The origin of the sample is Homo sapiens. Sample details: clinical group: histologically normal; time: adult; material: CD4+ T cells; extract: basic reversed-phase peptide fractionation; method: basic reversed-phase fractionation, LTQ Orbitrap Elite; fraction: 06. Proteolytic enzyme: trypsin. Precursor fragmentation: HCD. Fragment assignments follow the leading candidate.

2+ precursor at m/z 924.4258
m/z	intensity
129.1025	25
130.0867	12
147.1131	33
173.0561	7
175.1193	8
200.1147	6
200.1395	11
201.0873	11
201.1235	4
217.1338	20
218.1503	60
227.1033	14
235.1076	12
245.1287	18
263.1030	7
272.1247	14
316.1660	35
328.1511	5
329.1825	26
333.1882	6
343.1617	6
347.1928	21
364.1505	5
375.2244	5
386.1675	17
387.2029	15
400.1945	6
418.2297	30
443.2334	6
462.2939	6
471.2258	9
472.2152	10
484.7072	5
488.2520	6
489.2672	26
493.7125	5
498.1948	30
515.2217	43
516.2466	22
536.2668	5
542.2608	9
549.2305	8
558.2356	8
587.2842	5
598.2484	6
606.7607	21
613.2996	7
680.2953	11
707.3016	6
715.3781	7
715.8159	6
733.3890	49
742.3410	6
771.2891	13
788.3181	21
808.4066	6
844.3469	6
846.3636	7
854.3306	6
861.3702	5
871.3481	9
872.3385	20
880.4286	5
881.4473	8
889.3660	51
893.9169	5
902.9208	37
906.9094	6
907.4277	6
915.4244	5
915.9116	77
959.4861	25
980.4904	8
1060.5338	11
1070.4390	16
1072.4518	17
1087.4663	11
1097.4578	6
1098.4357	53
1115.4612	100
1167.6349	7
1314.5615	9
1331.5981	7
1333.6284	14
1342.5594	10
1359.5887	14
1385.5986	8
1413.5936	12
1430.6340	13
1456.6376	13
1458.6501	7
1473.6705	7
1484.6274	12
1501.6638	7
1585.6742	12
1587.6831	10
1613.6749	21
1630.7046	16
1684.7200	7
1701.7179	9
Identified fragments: 129.1025 is y1-H2O, 130.0867 is y1-NH3, 147.1131 is y1, 173.0561 is int(DG), 200.1147 is b1, 200.1395 is y2-H2O, 201.0873 is int(EA), 201.1235 is y2-NH3, 217.1338 is int(PF-CO), 218.1503 is y2, 227.1033 is int(PE), 245.1287 is int(PF), 272.1247 is int(AAE), 316.1660 is int(PFA), 328.1511 is int(ETP), 329.1825 is y3-H2O, 343.1617 is int(AAEA), 347.1928 is y3, 387.2029 is int(PFAA), 400.1945 is b3, 418.2297 is y4, 471.2258 is int(PEPF), 484.7072 is b9-H2O(2+), 489.2672 is y5, 493.7125 is b9(2+), 498.1948 is b4-NH3, 515.2217 is b4, 516.2466 is int(PFAAE), 542.2608 is int(PEPFA), 549.2305 is b10-H2O(2+), 558.2356 is b10(2+), 587.2842 is int(PFAAEA), 598.2484 is b11-NH3(2+), 606.7607 is b11(2+), 613.2996 is int(PEPFAA), 680.2953 is b12(2+), 707.3016 is b13-NH3(2+), 715.3781 is y7-H2O, 715.8159 is b13(2+), 733.3890 is y7, 771.2891 is b7-NH3, 788.3181 is b7, 861.3702 is a8, 871.3481 is b8-H2O, 872.3385 is b8-NH3, 889.3660 is b8, 915.4244 is precursor-H2O(2+), 915.9116 is precursor-NH3(2+), 959.4861 is y9, 1060.5338 is y10, 1087.4663 is a10, 1097.4578 is b10-H2O, 1098.4357 is b10-NH3, 1115.4612 is b10, 1333.6284 is y13, 1342.5594 is b12-NH3, 1359.5887 is b12, 1413.5936 is b13-NH3, 1473.6705 is a14, 1484.6274 is b14-NH3, 1501.6638 is b14, 1613.6749 is b15-NH3, 1630.7046 is b15, 1684.7200 is b16-NH3
Best match: (carb)-READGSETPEPFAAEAK
ID confidence: 0.99
Not ruled out: nothing close
Formula: C77H118N22O31
Monoisotopic mass: 1846.8333 Da
Bond coverage: 13 of 16
Protein's organism: Homo sapiens
Precursor neutral mass: 1846.837 Da
Stretches of unproven order: E2-A3, G5-E7